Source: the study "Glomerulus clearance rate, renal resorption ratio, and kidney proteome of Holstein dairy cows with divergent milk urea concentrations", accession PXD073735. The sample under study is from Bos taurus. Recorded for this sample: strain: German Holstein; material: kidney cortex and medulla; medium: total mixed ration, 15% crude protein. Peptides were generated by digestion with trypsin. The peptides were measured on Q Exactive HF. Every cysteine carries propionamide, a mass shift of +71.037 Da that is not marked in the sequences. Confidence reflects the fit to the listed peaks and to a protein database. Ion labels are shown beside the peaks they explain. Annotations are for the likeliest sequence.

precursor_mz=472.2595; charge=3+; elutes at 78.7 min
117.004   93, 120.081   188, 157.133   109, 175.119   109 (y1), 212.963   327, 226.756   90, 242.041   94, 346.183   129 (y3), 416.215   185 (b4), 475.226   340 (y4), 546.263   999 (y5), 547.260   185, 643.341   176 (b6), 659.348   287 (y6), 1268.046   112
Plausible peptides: {"TSNLINLLAENGR": "99%"}
Theoretical neutral mass: 1413.7576 Da | Mass error: -0.6 ppm | Intensity explained: 65% | Bond coverage: 7 of 12 | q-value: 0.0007 | Observed mass: 1413.757 Da | Cleavage: one end was not made by the enzyme